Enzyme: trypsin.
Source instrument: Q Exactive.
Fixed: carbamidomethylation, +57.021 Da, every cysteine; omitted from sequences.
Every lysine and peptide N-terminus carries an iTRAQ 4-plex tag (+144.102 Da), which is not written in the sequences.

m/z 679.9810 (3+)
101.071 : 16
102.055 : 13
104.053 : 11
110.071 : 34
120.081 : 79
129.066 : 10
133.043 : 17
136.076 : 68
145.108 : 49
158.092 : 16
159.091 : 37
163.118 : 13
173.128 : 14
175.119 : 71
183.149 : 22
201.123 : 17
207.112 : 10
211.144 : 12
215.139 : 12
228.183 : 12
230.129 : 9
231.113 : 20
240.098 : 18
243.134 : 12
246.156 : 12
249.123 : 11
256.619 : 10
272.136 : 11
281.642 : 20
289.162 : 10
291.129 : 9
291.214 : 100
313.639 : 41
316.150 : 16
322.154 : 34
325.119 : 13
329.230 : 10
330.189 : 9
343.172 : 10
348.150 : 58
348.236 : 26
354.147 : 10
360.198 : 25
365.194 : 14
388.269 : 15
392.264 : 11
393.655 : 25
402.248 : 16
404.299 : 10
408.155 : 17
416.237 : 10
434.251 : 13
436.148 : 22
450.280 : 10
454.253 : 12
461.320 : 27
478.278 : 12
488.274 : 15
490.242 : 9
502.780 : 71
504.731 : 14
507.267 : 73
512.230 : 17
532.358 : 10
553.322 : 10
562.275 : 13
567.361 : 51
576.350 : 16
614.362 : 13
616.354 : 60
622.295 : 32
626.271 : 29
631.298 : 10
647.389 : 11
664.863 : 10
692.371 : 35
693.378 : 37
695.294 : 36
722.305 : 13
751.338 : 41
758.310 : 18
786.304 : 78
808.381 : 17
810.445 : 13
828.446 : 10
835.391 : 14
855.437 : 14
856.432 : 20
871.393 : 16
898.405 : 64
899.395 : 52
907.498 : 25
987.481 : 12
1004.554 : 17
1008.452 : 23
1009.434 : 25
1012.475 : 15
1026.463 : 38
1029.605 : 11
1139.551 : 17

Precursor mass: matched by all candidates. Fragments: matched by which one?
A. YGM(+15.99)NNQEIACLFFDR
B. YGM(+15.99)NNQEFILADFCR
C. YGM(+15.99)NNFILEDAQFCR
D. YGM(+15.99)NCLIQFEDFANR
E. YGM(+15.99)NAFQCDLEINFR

Select D (YGM(+15.99)NCLIQFEDFANR). Matched b and y ions by option: 4 for A, 4 for B, 4 for C, 15 for D and 4 for E.

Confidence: 99%
Fragment assignments:
m/z 120.08: Imm-F
m/z 786.30: b5
m/z 507.27: y4
m/z 175.12: y1
m/z 136.08: Imm-Y
m/z 898.41: y7
m/z 899.40: b6
m/z 145.11: cleaved tag
m/z 751.34: y6
m/z 1026.46: y8
m/z 622.30: y5
m/z 626.27: b4
m/z 1009.43: y8-NH3
m/z 360.20: y3
m/z 1008.45: y8-H2O
m/z 758.31: a5
m/z 1139.55: y9
m/z 133.04: Imm-C(cam)
m/z 512.23: b3
m/z 101.07: Imm-Q
m/z 871.39: a6
m/z 158.09: y1-NH3
m/z 1012.48: b7
m/z 365.19: b2
m/z 835.39: b6-CH4SO
m/z 504.73: y8-H2O++
m/z 722.31: b5-CH4SO
m/z 102.06: Imm-E
m/z 562.28: b4-CH4SO
m/z 104.05: Imm-M
m/z 272.14: y2-NH3
m/z 289.16: y2
m/z 343.17: y3-NH3
m/z 490.24: y4-NH3